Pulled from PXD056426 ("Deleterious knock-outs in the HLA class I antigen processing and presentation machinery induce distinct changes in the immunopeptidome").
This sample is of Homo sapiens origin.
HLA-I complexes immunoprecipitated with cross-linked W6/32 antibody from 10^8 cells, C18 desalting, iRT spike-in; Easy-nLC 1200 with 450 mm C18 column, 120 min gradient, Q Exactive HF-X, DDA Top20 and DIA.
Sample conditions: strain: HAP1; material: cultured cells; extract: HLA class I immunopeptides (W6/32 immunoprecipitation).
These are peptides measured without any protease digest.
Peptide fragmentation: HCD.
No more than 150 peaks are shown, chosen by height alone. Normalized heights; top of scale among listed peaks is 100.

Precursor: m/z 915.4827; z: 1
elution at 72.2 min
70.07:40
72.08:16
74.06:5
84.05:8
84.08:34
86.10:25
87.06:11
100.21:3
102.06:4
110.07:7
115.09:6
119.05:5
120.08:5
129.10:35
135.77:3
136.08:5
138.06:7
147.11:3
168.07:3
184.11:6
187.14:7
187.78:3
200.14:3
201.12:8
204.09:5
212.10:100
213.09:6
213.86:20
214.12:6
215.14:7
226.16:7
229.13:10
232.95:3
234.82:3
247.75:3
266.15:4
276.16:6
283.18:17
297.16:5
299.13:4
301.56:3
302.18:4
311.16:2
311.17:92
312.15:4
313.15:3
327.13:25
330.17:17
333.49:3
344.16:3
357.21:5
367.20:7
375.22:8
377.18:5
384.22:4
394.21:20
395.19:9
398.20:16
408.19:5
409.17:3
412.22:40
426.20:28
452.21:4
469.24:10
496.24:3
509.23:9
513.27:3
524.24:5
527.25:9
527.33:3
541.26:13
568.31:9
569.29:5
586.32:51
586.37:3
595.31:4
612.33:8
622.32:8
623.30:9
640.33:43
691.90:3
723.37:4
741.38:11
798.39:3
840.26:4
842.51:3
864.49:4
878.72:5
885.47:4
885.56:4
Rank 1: TLDPNVTGV, probability 0.99
Modified residues: none
Monoisotopic mass: 914.4709 Da
Mass error: +4.9 ppm
Share of listed intensity explained: 51%
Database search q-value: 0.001
From protein: V-type proton ATPase 116 kDa subunit a 3 (TCIRG1, Q13488)
Residues: 499-507
Organism: Homo sapiens
Measured neutral mass: 914.475 Da
Order not shown by the fragments: T1-L2, P4-N5, G8-V9
Identified fragments: y3 (276.16) | y4 (375.22) | y6 (586.32) | b2 (215.14) | b3 (330.17) | b5 (541.26) | b6 (640.33) | b7 (741.38) | y4-H2O (357.21) | y6-H2O (568.31) | y6-NH3 (569.29) | b5-NH3 (524.24) | b6-H2O (622.32) | b6-NH3 (623.30) | b7-H2O (723.37) | a1 (74.06) | a2 (187.14) | a5 (513.27) | a6 (612.33) | int(PNV) (311.17) | int(DPN) (327.13) | int(PNVT) (412.22) | int(DPNV) (426.20) | int(PNVTG) (469.24) | immonium P (70.07) | immonium V (72.08) | immonium L/I (86.10) | immonium N (87.06)